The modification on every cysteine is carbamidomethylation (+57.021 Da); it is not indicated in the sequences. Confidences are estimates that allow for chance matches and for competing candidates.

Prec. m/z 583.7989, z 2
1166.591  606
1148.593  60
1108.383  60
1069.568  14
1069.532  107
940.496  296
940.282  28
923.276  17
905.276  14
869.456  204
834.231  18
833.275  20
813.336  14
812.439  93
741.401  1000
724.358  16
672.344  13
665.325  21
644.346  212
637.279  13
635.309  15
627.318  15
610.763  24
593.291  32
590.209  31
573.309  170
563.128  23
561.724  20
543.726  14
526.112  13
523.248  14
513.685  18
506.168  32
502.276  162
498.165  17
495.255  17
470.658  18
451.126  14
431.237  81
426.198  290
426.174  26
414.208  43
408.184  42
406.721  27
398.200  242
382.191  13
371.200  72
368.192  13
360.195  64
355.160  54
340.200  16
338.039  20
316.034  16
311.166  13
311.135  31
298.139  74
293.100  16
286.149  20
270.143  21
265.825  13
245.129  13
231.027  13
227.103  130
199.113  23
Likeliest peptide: PEAGAPAAAAGGAR
Assignment confidence: 0.99
Modified residues: none | Chemical formula: C48H79N17O17 | Monoisotopic mass: 1165.5840 Da | Precursor mass error: -0.6 ppm | Backbone bonds with an ion: 10 of 13 | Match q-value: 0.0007 | Source protein: Small ribosomal subunit protein bS18 (rpsR, B8GVN5) | Taxon: Caulobacter vibrioides | Specificity: one end was not made by the enzyme | Stretches of unproven order: G11-R14
Peaks accounted for:
mz,ion
360.195,y4
431.237,y5
502.276,y6
573.309,y7
644.346,y8
741.401,y9
371.200,y9²⁺
812.439,y10
406.721,y10²⁺
869.456,y11
940.496,y12
1069.532,y13
227.103,b2
298.139,b3
355.160,b4
426.198,b5
523.248,b6
665.325,b8
286.149,y3-NH3
414.208,y5-NH3
627.318,y8-NH3
408.184,b5-H2O
270.143,a3
398.200,a5
495.255,a6
1166.591,precursor

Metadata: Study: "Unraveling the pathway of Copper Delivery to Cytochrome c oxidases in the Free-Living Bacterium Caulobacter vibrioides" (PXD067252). The sample originates from Caulobacter vibrioides NA1000. Sample details: strain: NA1000; material: whole cells. The protease here was trypsin. The measurements were made on timsTOF Pro.